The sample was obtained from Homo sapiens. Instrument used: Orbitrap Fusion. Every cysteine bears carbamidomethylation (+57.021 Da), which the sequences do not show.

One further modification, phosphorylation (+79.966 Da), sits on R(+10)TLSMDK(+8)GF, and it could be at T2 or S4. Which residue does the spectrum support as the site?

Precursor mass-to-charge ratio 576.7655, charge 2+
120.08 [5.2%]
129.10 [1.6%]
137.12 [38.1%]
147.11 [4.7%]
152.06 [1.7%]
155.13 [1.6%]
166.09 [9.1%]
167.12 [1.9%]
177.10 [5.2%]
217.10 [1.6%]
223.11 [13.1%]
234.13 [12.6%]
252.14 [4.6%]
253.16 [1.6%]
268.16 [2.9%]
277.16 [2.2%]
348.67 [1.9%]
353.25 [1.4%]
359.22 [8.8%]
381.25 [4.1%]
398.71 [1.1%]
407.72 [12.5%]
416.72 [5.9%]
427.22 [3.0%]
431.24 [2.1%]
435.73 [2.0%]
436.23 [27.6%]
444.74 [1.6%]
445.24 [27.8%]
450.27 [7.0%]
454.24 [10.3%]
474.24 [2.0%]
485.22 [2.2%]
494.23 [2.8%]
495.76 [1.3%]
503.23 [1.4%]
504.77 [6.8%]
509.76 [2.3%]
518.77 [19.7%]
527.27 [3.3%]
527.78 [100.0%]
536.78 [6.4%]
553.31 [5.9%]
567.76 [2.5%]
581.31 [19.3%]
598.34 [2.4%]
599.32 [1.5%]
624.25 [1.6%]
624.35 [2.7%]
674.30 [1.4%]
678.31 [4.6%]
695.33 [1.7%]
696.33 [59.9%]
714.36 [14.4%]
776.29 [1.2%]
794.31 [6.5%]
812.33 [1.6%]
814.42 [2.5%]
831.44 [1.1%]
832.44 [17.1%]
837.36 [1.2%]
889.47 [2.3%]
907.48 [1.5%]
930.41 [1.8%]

Site: S4. Peptide: R(+10)TLS(ph)MDK(+8)GF. b2 at 268.16 and b3 at 381.25 can be explained by S4 but not by T2.

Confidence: confident
Fragment ions: p-H3PO4++ = 527.78, b6-H3PO4 = 696.33, b8-H3PO4++ = 445.24, b5-H3PO4 = 581.31, b7-H3PO4 = 832.44, y2 = 223.11, y1 = 166.09, y3 = 359.22, b4-H3PO4 = 450.27, b6 = 794.31, b7-H3PO4++ = 416.72, immonium F = 120.08, int DK(+8) = 252.14, b3 = 381.25, b2 = 268.16, b8++ = 494.23, p-H2O++ = 567.76, b8-H3PO4 = 889.47, b8-H2O++ = 485.22, y4 = 474.24, b6-H3PO4++ = 348.67, b7 = 930.41, a3 = 353.25, y6-H3PO4 = 674.30, b6-H2O = 776.29